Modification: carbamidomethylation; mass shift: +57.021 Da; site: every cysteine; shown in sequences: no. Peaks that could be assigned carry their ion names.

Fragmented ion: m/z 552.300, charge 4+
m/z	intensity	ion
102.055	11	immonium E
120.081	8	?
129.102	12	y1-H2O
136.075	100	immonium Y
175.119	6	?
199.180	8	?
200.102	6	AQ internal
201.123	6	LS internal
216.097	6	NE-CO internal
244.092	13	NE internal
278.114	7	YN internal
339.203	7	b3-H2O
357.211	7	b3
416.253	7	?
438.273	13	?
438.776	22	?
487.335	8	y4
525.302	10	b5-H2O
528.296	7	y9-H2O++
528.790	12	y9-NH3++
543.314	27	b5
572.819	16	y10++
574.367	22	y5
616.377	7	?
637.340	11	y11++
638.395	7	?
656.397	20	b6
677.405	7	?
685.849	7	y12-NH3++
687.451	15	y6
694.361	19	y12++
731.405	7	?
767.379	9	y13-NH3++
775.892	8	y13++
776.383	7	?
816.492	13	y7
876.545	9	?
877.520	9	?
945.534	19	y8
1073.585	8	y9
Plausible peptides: {"DKLSVLYNEAQEELSALRK": "99%"}
Modified residues: none
Calculated mass: 2205.1641 Da
Cleavages seen: 12 of 18
Precursor neutral mass: 2205.171 Da

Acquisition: Organism of origin: Homo sapiens. Experimental condition: material: ejaculated spermatozoa. Digestion protease: trypsin. Fragment ions were generated by HCD.